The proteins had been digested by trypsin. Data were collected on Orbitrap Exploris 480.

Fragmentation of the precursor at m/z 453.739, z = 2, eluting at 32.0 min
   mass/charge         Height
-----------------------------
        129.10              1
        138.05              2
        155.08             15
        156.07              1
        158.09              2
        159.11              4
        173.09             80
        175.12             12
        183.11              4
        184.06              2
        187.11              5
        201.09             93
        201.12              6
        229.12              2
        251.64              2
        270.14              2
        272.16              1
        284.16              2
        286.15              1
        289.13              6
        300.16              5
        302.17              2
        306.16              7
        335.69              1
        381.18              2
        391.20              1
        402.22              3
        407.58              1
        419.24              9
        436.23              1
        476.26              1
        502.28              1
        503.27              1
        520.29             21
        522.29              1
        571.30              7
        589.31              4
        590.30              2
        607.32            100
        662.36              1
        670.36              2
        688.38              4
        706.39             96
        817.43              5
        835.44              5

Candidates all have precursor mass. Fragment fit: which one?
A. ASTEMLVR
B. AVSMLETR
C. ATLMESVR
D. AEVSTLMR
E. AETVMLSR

D
Tally of matched b and y ions: 2 for A, 2 for B, 3 for C, 9 for D and 4 for E.

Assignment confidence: very high, 99%
Ions assigned: 607.32 -> y(5), 706.39 -> y(6), 201.09 -> b(2), 173.09 -> a(2), 520.29 -> y(4), 175.12 -> y(1), 419.24 -> y(3), 306.16 -> y(2), 289.13 -> y(2)-NH3, 187.11 -> VS internal, 835.44 -> y(7), 300.16 -> b(3), 817.43 -> y(7)-H2O, 159.11 -> VS-CO internal, 688.38 -> y(6)-H2O, 589.31 -> y(5)-H2O, 402.22 -> y(3)-NH3, 284.16 -> STL-H2O internal, 158.09 -> y(1)-NH3, 590.30 -> y(5)-NH3, 302.17 -> STL internal, 229.12 -> EV internal, 251.64 -> y(4)-H2O^2, 503.27 -> y(4)-NH3, 272.16 -> a(3), 502.28 -> y(4)-H2O